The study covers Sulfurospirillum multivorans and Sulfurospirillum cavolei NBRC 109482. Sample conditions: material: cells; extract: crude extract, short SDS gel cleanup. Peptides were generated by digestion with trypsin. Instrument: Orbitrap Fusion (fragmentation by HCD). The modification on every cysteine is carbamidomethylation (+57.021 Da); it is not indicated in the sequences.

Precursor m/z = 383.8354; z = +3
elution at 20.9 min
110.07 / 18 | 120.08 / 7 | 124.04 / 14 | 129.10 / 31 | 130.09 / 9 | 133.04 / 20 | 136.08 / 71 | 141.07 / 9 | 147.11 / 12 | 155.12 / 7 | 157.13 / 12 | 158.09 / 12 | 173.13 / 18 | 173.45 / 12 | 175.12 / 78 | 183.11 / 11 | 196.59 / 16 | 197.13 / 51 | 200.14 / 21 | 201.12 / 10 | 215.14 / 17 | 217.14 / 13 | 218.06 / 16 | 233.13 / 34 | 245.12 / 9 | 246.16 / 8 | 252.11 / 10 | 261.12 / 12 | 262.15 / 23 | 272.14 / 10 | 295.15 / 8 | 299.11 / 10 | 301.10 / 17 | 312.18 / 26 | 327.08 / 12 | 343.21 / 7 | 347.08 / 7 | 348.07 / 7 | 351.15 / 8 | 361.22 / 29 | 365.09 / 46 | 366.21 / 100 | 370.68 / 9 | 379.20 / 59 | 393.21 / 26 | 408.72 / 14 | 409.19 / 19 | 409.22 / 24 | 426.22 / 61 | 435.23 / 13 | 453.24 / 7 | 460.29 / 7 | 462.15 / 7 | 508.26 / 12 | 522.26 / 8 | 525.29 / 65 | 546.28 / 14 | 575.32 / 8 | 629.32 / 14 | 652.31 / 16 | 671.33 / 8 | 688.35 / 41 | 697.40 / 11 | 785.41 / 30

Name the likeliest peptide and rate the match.
CGM[Oxidation]PYVNHR
Confidence: 99%

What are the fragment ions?
immonium H 110.07 | a1 133.04 | immonium Y 136.08 | y1-NH3 158.09 | y1 175.12 | b2 218.06 | int(PY-CO) 233.13 | int(NH) 252.11 | int(PY) 261.12 | y2-NH3 295.15 | b3-CH4SO 301.10 | y2 312.18 | b3-H2O 347.08 | b3 365.09 | y6++ 393.21 | y3-NH3 409.19 | y3 426.22 | b4 462.15 | y4-NH3 508.26 | y4 525.29 | y5-NH3 671.33 | y5 688.35 | y6 785.41

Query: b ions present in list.
b2, b3 and b4.

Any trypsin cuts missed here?
Zero missed sites.

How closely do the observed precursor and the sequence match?
The computed m/z is 383.8358; the error is therefore -1.0 ppm.